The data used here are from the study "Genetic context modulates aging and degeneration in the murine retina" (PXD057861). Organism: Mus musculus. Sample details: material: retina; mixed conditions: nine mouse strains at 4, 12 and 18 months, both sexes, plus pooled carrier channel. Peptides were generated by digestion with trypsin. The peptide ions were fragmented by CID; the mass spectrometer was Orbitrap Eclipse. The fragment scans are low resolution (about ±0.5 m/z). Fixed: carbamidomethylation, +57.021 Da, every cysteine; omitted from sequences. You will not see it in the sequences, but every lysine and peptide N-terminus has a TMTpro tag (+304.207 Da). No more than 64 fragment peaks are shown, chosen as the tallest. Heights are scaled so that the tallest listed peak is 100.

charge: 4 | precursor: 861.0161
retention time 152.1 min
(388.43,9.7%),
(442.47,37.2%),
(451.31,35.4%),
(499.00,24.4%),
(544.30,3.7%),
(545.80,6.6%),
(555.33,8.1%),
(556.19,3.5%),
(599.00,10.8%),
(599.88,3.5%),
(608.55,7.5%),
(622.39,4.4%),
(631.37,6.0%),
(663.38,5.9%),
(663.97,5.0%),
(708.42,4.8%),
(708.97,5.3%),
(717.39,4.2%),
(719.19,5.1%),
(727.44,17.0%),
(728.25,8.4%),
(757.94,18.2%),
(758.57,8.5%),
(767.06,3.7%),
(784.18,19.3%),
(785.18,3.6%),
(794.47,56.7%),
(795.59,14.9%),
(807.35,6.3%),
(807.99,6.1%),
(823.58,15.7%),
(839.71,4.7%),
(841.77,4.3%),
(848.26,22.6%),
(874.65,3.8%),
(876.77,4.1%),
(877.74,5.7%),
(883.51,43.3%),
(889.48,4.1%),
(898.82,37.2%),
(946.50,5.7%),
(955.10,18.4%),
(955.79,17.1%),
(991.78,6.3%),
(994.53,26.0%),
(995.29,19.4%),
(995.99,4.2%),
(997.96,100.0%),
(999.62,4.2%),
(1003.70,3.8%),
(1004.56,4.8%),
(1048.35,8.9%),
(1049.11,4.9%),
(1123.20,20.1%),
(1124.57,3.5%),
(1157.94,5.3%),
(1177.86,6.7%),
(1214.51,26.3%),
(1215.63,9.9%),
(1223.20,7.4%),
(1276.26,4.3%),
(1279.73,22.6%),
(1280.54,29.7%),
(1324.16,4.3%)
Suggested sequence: VQVYPPVGAMSVLTQLQESLLKK
Confidence: 99%
Alternatives: none
Mods: only the fixed ones; Intensity explained: 57%; Bond coverage: 15 of 22; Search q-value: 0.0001; Species: Mus musculus; Observed mass: 3440.035 Da; Order not shown by the fragments: V1-V3, P5-V7, G8-M10, Q17-E18
What each peak is: y(1)+ (451.31); y(2)+ (883.51); y(2)++ (442.47); y(3)++ (499.00); y(4)++ (555.33); y(5)++ (599.00); y(7)++ (727.44); y(8)++ (784.18); y(9)++ (848.26); y(10)++ (898.82); y(11)++ (955.10); y(12)++ (1004.56); y(13)++ (1048.35); y(16)++ (1177.86); y(19)++ (1324.16); b(3)+ (631.37); b(4)+ (794.47); b(11)++ (717.39); b(12)++ (767.06); b(13)++ (823.58); b(16)++ (994.53); b(18)++ (1123.20); b(20)++ (1223.20); b(21)++ (1279.73); b(12)-H2O++ (757.94); b(4)+ M+1 (795.59)